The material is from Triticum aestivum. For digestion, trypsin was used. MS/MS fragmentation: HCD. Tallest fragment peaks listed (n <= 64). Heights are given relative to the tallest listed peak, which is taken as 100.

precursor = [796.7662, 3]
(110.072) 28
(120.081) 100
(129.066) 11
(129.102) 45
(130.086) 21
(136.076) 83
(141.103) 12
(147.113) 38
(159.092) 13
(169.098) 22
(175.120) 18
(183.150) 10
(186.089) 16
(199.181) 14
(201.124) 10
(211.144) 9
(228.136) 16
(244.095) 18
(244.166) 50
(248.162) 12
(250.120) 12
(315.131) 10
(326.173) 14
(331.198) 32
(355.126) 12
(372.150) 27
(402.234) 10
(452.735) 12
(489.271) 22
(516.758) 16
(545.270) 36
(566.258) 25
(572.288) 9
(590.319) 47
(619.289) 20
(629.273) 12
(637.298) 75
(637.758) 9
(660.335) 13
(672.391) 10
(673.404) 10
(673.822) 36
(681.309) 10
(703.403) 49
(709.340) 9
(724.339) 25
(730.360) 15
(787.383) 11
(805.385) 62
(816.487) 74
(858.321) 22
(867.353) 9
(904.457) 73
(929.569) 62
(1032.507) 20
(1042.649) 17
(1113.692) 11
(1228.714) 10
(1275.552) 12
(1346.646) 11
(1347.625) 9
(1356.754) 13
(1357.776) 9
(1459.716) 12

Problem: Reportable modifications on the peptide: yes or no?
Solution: No modifications to list.

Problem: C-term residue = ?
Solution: Residue: lysine (K).

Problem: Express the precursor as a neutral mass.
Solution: By the relation M = (m/z − 1.00728) × 3, M is 2387.277 Da.

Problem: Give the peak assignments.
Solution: 110.07 immonium H; 129.07 int GA; 129.10 y1-H2O; 130.09 y1-NH3; 141.10 int AP-CO; 147.11 y1; 169.10 int AP; 186.09 int QG; 228.14 int VQ; 244.10 int GAD; 244.17 y2; 315.13 int GADA; 331.20 y3; 372.15 int QGAD; 402.23 y4; 452.74 b9^2+; 489.27 y5; 516.76 b10^2+; 545.27 b11^2+; 566.26 b5; 590.32 y6; 619.29 b6-H2O; 637.30 b6; 673.82 b14^2+; 703.40 y7; 730.36 b15^2+; 787.38 b8-H2O; 805.39 b8; 816.49 y8; 904.46 b9; 929.57 y9; 1032.51 b10; 1042.65 y10; 1113.69 y11; 1228.71 y12; 1346.65 b14; 1356.75 y14; 1459.72 b15

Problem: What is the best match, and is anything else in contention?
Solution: EADHLAPAVQGADALIILTSASPK
Conf.: very high

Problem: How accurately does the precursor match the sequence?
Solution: The computed m/z is 796.7638; the error is therefore +3.0 ppm.